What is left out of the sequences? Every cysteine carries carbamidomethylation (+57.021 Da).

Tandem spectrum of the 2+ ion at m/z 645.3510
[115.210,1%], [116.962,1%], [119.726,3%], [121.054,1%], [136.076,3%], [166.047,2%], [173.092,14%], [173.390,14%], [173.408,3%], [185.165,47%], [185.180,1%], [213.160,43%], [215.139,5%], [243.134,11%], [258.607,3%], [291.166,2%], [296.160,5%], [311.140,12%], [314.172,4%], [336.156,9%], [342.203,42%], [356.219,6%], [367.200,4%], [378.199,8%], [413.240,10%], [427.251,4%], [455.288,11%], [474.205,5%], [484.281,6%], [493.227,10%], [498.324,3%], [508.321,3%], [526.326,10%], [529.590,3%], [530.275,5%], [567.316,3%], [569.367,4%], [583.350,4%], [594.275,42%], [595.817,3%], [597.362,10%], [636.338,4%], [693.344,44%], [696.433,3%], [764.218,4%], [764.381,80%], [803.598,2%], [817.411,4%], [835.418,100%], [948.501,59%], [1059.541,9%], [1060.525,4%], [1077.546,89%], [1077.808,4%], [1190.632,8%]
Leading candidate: VLELAAVTDSSGK (prob. 0.99)
Precursor error: +0.0 ppm | Intensity explained: 84% | Backbone bonds with an ion: 10 of 12 | Organism: Ferrimicrobium acidiphilum | Order not shown by the fragments: S11-K13
Peaks accounted for: y3 = 291.166, y4 = 378.199, y5 = 493.227, y6 = 594.275, y7 = 693.344, y8 = 764.381, y9 = 835.418, y10 = 948.501, y11 = 1077.546, y12 = 1190.632, y12^2 = 595.817, b2 = 213.160, b3 = 342.203, b4 = 455.288, b5 = 526.326, b6 = 597.362, b7 = 696.433, y9-H2O = 817.411, y11-H2O = 1059.541, y11-NH3 = 1060.525, y11-H2O^2 = 530.275, a2 = 185.165, a6 = 569.367, internal LE-CO = 215.139, internal LE = 243.134, internal ELA-H2O = 296.160, internal ELA = 314.172, internal LEL = 356.219

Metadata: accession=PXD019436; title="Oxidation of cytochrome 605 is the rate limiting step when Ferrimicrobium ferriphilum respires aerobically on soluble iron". The biological material was derived from Ferrimicrobium acidiphilum DSM 19497. Experimental condition: run type: fraction series; strain: DSM 19497; material: cells; fraction: basic reverse phase fraction 09. Enzyme used for proteolysis: trypsin. The instrument was Orbitrap Fusion, and the fragmentation method was HCD.